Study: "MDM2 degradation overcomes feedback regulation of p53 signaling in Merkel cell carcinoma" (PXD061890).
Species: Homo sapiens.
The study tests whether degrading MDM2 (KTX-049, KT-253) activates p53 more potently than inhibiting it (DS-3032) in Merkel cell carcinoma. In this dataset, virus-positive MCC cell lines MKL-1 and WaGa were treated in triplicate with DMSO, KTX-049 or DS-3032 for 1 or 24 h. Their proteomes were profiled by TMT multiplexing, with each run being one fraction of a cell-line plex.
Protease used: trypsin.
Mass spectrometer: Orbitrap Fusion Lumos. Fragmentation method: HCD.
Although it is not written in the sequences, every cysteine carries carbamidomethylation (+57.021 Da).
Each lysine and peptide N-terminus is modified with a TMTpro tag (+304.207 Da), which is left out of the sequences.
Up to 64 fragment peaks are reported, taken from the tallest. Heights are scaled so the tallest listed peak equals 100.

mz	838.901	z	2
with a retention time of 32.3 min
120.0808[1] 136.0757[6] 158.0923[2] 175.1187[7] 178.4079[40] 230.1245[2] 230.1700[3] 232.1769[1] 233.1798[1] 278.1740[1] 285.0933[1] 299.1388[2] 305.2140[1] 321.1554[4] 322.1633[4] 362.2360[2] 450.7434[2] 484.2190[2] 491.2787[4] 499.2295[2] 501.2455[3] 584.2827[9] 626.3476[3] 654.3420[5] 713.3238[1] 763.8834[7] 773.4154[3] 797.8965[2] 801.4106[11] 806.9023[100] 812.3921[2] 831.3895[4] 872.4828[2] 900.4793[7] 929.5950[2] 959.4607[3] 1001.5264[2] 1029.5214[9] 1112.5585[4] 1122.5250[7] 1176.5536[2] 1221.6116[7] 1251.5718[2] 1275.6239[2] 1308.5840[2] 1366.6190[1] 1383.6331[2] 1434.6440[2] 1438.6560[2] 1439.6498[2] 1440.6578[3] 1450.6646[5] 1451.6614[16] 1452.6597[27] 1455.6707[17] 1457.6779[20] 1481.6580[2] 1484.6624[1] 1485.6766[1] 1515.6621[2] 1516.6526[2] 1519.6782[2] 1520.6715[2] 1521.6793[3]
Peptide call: GEYFVEM(ox)YYR
ID confidence: 99%
PTMs: oxidation on M7; Monoisotopic mass: 1675.7877 Da; Bonds covered: 8 of 9; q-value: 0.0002; Protein match: Prostatic acid phosphatase (ACP3, P15309); Position in protein: 323-332; Taxon: Homo sapiens
Assigned peaks:
120.0808[1](imm. F) 136.0757[6](imm. Y) 158.0923[2](y1-17) 175.1187[7](y1) 178.4079[40](?) 230.1245[2](?) 230.1700[3](?) 232.1769[1](?) 233.1798[1](?) 278.1740[1](?) 285.0933[1](?) 299.1388[2](?) 305.2140[1](whole tag) 321.1554[4](y2-17) 322.1633[4](?) 362.2360[2](b1) 450.7434[2](?) 484.2190[2](y3-17) 491.2787[4](b2) 499.2295[2](?) 501.2455[3](y3) 584.2827[9](y4-64) 626.3476[3](a3) 654.3420[5](b3) 713.3238[1](y5-64) 763.8834[7](?) 773.4154[3](a4) 797.8965[2](?) 801.4106[11](b4) 806.9023[100](parent-64^2) 812.3921[2](y6-64) 831.3895[4](?) 872.4828[2](a5) 900.4793[7](b5) 929.5950[2](?) 959.4607[3](y7-64) 1001.5264[2](a6) 1029.5214[9](b6) 1112.5585[4](b7-64) 1122.5250[7](y8-64) 1176.5536[2](b7) 1221.6116[7](?) 1251.5718[2](y9-64) 1275.6239[2](b8-64) 1308.5840[2](?) 1366.6190[1](?) 1383.6331[2](?) 1434.6440[2](?) 1438.6560[2](?) 1439.6498[2](?) 1440.6578[3](?) 1450.6646[5](?) 1451.6614[16](?) 1452.6597[27](?) 1455.6707[17](?) 1457.6779[20](?) 1481.6580[2](?) 1484.6624[1](b9-18) 1485.6766[1](b9-18 isotope) 1515.6621[2](?) 1516.6526[2](?) 1519.6782[2](?) 1520.6715[2](?) 1521.6793[3](?)